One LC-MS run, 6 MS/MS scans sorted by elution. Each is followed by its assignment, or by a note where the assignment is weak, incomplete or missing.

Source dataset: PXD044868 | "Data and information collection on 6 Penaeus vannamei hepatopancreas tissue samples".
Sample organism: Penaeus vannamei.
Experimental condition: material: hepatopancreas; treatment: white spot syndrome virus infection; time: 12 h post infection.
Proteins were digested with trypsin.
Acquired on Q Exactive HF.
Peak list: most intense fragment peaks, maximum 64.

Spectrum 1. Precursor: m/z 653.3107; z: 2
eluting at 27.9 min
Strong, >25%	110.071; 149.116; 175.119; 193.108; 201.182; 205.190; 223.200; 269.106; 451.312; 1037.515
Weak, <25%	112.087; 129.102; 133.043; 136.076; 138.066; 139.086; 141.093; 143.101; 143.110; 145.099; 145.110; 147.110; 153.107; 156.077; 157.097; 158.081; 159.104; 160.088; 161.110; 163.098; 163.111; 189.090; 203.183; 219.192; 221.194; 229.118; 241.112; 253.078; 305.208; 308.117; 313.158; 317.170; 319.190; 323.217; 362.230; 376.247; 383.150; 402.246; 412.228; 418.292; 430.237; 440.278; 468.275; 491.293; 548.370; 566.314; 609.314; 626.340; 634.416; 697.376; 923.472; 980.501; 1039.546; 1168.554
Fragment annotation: 175.119 = y1 +R, 626.340 = y5, 697.376 = y6 +A, 923.472 = y8 +PE, 980.501 = y9 +G, 1037.515 = y10 +G, 1168.554 = y11 +M, 269.106 = b2 +HM, 383.150 = b4 +GG, 609.314 = y5-NH3, 308.117 = b3-H2O, 241.112 = a2, 110.071 = imm. H, 112.087 = imm. R-NH3
Call: HMGGPEAPPAWR - secure
Calculated mass: 1304.6084 Da
Precursor mass error: -1.2 ppm
Matched intensity: 34%
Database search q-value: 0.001
From protein: Aminopeptidase NAALADL1 (C7M84_003070, A0A423TP75)
Position in protein: 287-298
Species: Penaeus vannamei

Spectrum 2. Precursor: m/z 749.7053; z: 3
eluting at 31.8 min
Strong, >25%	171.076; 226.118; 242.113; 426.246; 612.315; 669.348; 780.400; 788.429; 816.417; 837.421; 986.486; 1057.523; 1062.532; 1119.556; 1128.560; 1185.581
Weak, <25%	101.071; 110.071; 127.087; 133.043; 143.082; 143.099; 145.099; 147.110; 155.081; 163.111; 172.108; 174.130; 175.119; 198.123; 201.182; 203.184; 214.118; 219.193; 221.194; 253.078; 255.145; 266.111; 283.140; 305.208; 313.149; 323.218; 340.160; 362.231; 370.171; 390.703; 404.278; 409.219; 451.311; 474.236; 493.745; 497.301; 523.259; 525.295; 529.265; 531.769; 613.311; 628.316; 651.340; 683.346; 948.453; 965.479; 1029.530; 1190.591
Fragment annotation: 175.119 = y1 +R, 426.246 = y4 +PGP, 612.315 = y6 +GE, 683.346 = y7 +A, 780.400 = y8 +P, 390.703 = y8(2+), 837.421 = y9 +G, 965.479 = y10 +Q, 1062.532 = y11 +P, 531.769 = y11(2+), 1119.556 = y12 +G, 1190.591 = y13 +A, 362.231 = b1 +[+304.2054]-G, 525.295 = b2 +Y, 669.348 = b4 +SG, 816.417 = b5 +F, 986.486 = b7 +P[+15.9949]G, 1057.523 = b8 +A, 1128.560 = b9 +A, 1185.581 = b10 +G, 255.145 = y2-NH3, 409.219 = y4-NH3, 948.453 = y10-NH3, 474.236 = y10-H2O(2+), 523.259 = y11-NH3(2+), 651.340 = b4-H2O, 497.301 = a2, 788.429 = a5, 1029.530 = a8, 127.087 = int. GP-CO, 143.082 = int. AA, 155.081 = int. GP, 171.076 = int. P[+15.9949]G, 198.123 = int. PQ-CO, 226.118 = int. PQ, 242.113 = int. P[+15.9949]GA, 283.140 = int. GPQ, 313.149 = int. P[+15.9949]GAA, 340.160 = int. GPQG, 370.171 = int. P[+15.9949]GAAG, 101.071 = imm. Q
Call: [+304.2054]-GYSGFP[+15.9949]GAAGPQGPAGEPGPR - favoured

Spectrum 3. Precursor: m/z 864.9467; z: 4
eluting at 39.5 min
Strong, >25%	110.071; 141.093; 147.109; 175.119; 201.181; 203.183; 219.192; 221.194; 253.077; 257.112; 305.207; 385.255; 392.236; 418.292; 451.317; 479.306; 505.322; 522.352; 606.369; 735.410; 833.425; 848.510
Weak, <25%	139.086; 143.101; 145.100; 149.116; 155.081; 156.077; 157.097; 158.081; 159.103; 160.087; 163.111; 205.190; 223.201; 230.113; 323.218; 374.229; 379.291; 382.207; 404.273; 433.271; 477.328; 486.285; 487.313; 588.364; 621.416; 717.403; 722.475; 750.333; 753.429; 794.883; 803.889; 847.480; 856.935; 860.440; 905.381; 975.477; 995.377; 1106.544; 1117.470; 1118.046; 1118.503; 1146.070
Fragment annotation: 451.317 = y1 +K[+304.2054], 522.352 = y2 +A, 621.416 = y3 +V, 722.475 = y4 +T, 433.271 = b1 +[+304.2054]-Q, 833.425 = b5, 803.889 = b12(2+), 860.440 = b13(2+) +I, 975.477 = b15(2+) +N[+0.9840]D, 1118.046 = b18(2+) +ITA, 505.322 = y2-NH3, 794.883 = b12-H2O(2+), 110.071 = imm. H
Call: [+304.2054]-QAEAELAEAHDHIN[+0.9840]DITAQN[+0.9840]GSLTVAK[+304.2054] - favoured or [+304.2054]-QAEAELAEAHDHIN[+0.9840]DITAQNGSLTVAK[+304.2054] via the M+1 peak - outside chance

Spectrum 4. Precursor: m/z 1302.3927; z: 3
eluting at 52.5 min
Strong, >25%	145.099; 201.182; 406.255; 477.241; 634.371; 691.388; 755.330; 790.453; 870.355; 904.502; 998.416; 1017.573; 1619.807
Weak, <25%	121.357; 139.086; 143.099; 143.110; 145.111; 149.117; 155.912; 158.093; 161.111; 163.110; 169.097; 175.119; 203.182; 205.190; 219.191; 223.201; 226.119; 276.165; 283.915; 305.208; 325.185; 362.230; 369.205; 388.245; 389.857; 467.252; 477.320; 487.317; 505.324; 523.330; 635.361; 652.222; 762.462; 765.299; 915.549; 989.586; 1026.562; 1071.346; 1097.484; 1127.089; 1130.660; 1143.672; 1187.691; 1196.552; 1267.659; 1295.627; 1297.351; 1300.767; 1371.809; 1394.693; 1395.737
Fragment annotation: 175.119 = y1 +R, 276.165 = y2 +T, 477.241 = y4 +SN, 755.330 = y6 +YD, 870.355 = y7 +N[+0.9840], 998.416 = y9 +GA, 1097.484 = y10 +V, 1196.552 = y11 +V, 1295.627 = y12 +V, 1394.693 = y13 +V, 1619.807 = y16 +PGA, 1026.562 = y17(2+) +K[+304.2054], 1127.089 = y19(2+) +SN, 1267.659 = y22(2+) +PAI, 406.255 = b1 +[+304.2054]-T, 505.324 = b2 +V, 634.371 = b3 +E, 691.388 = b4 +G, 790.453 = b5 +V, 904.502 = b6 +N, 1017.573 = b7 +I, 1130.660 = b8 +I, 1187.691 = b9 +G, 1300.767 = b10 +L, 1371.809 = b11 +A, 1143.672 = b17(2+), 158.093 = y1-NH3, 487.317 = b2-H2O, 762.462 = a5, 989.586 = a7, 169.097 = int. AP, 226.119 = int. PGA, 325.185 = int. PGAV, 915.549 = int. PAISNK[+304.2054]
Call: [+304.2054]-TVEGVNIIGLAPAISNK[+304.2054]PGAVVVVGAN[+0.9840]YDSNTR - secure
Calculated mass: 3904.1519 Da
Precursor mass error: +1.1 ppm
Matched intensity: 70%
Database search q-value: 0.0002
From protein: Peptidase M28 domain-containing protein (C7M84_012066, A0A423SZU1)
Position in protein: 85-117
Species: Penaeus vannamei

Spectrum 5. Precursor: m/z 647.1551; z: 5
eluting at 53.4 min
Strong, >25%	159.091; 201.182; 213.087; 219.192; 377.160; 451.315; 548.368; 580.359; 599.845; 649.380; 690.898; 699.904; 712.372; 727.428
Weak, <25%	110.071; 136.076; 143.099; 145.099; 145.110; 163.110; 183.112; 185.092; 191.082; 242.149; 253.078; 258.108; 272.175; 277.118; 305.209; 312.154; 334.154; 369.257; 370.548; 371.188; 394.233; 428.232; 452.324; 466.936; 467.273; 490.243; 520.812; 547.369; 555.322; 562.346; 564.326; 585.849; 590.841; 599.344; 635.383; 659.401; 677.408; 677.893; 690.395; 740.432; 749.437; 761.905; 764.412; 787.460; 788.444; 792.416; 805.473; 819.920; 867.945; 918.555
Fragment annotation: 451.315 = y1 +K[+304.2054], 580.359 = y2 +E, 727.428 = y3 +F, 712.372 = y9(2+), 761.905 = y10(2+) +V, 867.945 = y12(2+) +PD, 369.257 = b1(2+) +[+304.2054]-K[+304.2054], 520.812 = b4(2+) +SSE, 564.326 = b5(2+) +S, 599.845 = b6(2+) +A, 649.380 = b7(2+) +V, 699.904 = b8(2+) +T, 749.437 = b9(2+) +V, 562.346 = y2-H2O, 555.322 = b5-H2O(2+), 590.841 = b6-H2O(2+), 690.898 = b8-H2O(2+), 740.432 = b9-H2O(2+), 185.092 = int. PS, 213.087 = int. PD, 253.078 = int. E[+21.9819]T, 277.118 = int. FE, 312.154 = int. VPD, 305.209 = cleaved tag
Call: [+304.2054]-K[+304.2054]SSESAVTVPDVPSFETLFEK[+304.2054] with a sodium ion in place of a proton (+21.982 Da); the site is not settled - probable

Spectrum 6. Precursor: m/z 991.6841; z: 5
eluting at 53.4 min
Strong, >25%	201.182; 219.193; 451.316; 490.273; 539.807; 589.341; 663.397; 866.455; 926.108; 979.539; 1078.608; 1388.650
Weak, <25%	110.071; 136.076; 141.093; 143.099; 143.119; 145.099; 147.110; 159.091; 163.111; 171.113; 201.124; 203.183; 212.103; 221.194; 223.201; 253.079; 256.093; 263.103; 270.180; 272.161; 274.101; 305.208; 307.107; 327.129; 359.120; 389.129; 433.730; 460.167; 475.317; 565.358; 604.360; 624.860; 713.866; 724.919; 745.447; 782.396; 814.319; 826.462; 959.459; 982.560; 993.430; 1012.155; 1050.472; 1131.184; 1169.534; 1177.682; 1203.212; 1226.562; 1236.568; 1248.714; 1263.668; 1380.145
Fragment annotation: 451.316 = y1 +K[+304.2054], 663.397 = y3 +PD, 826.462 = y4 +Y, 982.560 = y6 +GV, 1263.668 = y9 +GSH, 713.866 = y10(2+) +Y, 782.396 = y11(2+) +H, 1226.562 = y18(2+), 1388.650 = y21(2+) +PNL, 926.108 = y21(3+), 1131.184 = y28(3+), 1169.534 = y29(3+) +D, 1203.212 = y30(3+) +T, 475.317 = b2 +[+304.2054]-GL, 604.360 = b3 +E, 866.455 = b5 +FD, 979.539 = b6 +L, 1078.608 = b7 +V, 1177.682 = b8 +V, 1248.714 = b9 +A, 1380.145 = y21-NH3(2+), 143.119 = int. VA-CO, 171.113 = int. VA, 201.124 = int. VT, 212.103 = int. PN, 256.093 = int. TDG-H2O, 263.103 = int. FD, 270.180 = int. VVA, 272.161 = int. AVT, 274.101 = int. TDG, 359.120 = int. DGDA, 389.129 = int. TDGD, 110.071 = imm. H, 136.076 = imm. Y
Call: [+304.2054]-GLEFDLVVAVTDGDADSAVPNLHENTEYN[+0.9840]HYGSHGVYPDK[+304.2054] - uncertain or [+304.2054]-GLEFDLVVAVTDGDADSAVPNLHEN[+0.9840]TEYNHYGSHGVYPDK[+304.2054] - outside chance or [+304.2054]-GLEFDLVVAVTDGDADSAVPN[+0.9840]LHENTEYNHYGSHGVYPDK[+304.2054] - outside chance
Localization is not certain.